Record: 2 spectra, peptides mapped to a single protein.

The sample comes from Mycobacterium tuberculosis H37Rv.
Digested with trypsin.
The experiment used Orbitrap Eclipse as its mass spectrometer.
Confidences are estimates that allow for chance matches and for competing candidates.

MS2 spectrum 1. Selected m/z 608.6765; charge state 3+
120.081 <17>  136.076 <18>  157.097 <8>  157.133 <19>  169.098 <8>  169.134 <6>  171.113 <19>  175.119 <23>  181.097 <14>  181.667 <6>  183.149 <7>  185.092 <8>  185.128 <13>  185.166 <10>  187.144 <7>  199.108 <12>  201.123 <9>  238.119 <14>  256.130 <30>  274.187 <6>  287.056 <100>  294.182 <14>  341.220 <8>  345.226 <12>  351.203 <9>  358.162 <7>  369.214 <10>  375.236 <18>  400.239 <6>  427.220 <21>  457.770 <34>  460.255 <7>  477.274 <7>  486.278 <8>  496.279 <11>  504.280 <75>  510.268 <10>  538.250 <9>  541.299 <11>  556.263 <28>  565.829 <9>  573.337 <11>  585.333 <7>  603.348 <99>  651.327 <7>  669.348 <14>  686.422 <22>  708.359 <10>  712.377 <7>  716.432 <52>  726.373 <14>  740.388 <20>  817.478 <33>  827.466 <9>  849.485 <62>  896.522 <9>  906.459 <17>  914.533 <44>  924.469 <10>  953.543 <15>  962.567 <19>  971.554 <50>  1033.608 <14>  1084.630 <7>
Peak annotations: 175.119 [y1 +R], 274.187 [y2 +V], 375.236 [y3 +T], 504.280 [y4 +E], 603.348 [y5 +V], 716.432 [y6 +L], 817.478 [y7 +T], 914.533 [y8 +P], 457.770 [y8^2+], 971.554 [y9 +G], 486.278 [y9^2+], 1084.630 [y10 +L], 185.128 [b2 +IA], 740.388 [b7], 585.333 [y5-H2O], 400.239 [y7-H2O^2+], 896.522 [y8-H2O], 953.543 [y9-H2O], 477.274 [y9-H2O^2+], 157.133 [a2], 169.098 [int. AP], 171.113 [int. LG], 181.097 [int. PT-H2O], 199.108 [int. PT], 201.123 [int. TV], 238.119 [int. GPT-H2O], 256.130 [int. GPT], 358.162 [int. IDE], 369.214 [int. LGPT], 427.220 [int. PTID], 556.263 [int. PTIDE], 669.348 [int. PTIDEL]
Proposed sequence: IAPTIDELGPTLVETVR (confidence 99%)

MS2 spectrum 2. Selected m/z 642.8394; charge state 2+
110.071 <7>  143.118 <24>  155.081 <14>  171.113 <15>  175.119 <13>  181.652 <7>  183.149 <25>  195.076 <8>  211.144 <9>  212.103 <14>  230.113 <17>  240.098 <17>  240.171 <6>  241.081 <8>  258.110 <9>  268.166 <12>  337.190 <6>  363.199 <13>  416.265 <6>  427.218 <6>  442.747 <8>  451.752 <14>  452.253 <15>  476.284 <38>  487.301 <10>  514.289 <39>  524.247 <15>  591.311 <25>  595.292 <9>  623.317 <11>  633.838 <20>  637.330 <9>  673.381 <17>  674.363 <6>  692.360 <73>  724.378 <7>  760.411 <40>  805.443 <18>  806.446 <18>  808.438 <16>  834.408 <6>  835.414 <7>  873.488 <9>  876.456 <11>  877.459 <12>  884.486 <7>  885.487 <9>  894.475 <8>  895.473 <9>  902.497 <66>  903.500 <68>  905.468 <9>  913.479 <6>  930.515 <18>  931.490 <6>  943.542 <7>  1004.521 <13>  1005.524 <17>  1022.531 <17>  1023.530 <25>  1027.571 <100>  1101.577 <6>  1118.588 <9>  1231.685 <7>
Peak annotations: 175.119 [y1 +R], 416.265 [y4 +AGL], 487.301 [y5 +A], 673.381 [y6 +W], 337.190 [y6^2+], 760.411 [y7 +S], 873.488 [y8 +L], 930.515 [y9 +G], 1027.571 [y10 +P], 514.289 [y10^2+], 258.110 [b2 +QE], 913.479 [y9-NH3], 240.098 [b2-H2O], 241.081 [b2-NH3], 230.113 [a2], 633.838 [parent-H2O^2+], 268.166 [int. PGL]
Proposed sequence: QEPGLSWAAGLR (confidence 99%)
Likely also present: VASDLHALSQPLTDLSTR, 3+, precursor 642.01. Ions: 171.113 [b2], 363.199 [y3], 476.284 [y4], 591.311 [y5], 623.317 [b6], 692.360 [y6], 805.443 [y7], 894.475 [b9], 902.497 [y8], 1022.531 [b10]

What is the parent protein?
Uncharacterized protein Rv2082 (Rv2082, Q10690).

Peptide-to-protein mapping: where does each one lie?
QEPGLSWAAGLR (526-537), IAPTIDELGPTLVETVR (615-631).

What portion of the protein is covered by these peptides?
29 of 721 residues (4%).